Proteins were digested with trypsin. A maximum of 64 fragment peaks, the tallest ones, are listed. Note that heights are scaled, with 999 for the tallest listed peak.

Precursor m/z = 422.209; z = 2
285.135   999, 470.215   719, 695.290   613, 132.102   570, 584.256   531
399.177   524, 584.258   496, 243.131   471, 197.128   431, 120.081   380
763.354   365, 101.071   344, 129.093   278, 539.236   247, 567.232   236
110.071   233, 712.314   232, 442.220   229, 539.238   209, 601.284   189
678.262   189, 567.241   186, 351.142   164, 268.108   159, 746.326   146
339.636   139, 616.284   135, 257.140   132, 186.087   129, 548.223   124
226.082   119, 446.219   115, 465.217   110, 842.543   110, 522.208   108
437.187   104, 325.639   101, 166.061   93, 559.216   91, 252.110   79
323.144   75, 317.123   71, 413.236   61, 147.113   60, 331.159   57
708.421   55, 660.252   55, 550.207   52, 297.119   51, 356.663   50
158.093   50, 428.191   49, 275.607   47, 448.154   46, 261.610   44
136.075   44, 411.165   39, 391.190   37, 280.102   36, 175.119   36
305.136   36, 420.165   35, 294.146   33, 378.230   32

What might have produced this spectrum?
FHNANQL
Confidence: probable, 95%
Alternatives: none in contention

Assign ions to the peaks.
285.135: b2, 470.215: b4, 695.290: b6-NH3, 132.102: y1, 399.177: b3, 584.258: b5, 243.131: y2-NH3, 120.081: imm F, 101.071: imm Q, 567.232: b5-NH3, 110.071: imm H, 712.314: b6, 442.220: a4, 257.140: a2, 186.087: internal NA, 437.187: internal HNAN, 252.110: internal HN, 323.144: internal HNA, 356.663: b6^2+, 158.093: internal NA-CO, 428.191: internal NANQ

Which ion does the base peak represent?
The ion b2 gives the peak at m/z 285.135; it corresponds to the first 2 residues (FH), charge 1+.